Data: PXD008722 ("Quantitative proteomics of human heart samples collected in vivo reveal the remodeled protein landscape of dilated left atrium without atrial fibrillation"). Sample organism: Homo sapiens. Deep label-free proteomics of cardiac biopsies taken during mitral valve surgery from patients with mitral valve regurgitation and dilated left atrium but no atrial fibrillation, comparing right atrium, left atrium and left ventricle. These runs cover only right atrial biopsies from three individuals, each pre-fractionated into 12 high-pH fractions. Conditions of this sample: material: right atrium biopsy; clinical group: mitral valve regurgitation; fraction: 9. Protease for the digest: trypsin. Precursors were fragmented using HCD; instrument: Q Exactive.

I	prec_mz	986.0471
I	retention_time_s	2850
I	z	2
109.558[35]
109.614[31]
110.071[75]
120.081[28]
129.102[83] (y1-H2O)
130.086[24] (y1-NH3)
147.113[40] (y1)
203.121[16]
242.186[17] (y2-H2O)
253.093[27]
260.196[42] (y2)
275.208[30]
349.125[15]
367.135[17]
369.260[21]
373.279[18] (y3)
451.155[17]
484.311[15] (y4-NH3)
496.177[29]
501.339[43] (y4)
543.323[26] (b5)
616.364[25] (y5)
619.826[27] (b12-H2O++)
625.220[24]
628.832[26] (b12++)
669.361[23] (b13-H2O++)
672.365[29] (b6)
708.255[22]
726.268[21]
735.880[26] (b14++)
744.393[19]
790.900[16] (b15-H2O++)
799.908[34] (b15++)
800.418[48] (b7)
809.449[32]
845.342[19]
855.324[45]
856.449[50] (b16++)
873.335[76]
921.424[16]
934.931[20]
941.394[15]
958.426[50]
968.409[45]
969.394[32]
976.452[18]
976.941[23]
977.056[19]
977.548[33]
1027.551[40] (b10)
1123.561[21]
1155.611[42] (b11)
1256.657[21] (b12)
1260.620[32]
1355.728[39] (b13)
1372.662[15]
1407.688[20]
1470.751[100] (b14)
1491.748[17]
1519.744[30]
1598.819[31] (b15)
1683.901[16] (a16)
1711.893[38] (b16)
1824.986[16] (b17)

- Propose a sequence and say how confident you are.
  SRSVIEQGGIQTVDQLIK
Confidence: high

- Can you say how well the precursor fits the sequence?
  Since the calculated m/z is 986.0471, the error works out to 0.0 ppm.

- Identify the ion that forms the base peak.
  Ion b14 is the peak at m/z 1470.751: the first 14 residues (SRSVIEQGGIQTVD), charge 1+.

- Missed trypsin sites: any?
  Yes, 1: after R2.